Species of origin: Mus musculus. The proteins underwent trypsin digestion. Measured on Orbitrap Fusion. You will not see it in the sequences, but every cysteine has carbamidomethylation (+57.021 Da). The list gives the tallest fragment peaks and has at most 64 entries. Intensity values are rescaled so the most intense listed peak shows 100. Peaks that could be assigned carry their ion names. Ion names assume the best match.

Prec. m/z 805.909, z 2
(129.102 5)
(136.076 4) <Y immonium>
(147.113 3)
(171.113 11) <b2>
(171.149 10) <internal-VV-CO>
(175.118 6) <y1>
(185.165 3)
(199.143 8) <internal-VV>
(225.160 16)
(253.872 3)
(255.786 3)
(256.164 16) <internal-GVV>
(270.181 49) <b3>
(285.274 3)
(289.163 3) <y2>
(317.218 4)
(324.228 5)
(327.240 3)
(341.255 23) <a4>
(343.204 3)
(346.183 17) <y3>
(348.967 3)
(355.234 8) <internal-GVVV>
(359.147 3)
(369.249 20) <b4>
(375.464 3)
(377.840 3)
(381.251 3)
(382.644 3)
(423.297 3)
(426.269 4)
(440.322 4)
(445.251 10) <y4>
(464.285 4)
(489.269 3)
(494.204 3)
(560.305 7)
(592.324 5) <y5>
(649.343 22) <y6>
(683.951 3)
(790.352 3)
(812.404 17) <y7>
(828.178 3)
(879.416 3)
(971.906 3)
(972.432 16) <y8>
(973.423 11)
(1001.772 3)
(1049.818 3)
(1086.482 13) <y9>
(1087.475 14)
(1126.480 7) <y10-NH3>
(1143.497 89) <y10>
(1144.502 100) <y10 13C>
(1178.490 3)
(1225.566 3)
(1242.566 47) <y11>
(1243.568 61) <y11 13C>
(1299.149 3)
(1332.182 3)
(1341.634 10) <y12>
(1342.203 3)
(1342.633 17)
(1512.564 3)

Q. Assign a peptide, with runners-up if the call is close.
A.
1) IGVVVGNCYGFVGNR	high, 99%

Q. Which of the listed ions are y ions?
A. y1, y2, y3, y4, y5, y6, y7, y8, y9, y10, y11 and y12.

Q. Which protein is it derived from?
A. Peroxisomal bifunctional enzyme (Ehhadh, Q9DBM2), residues 464 to 478.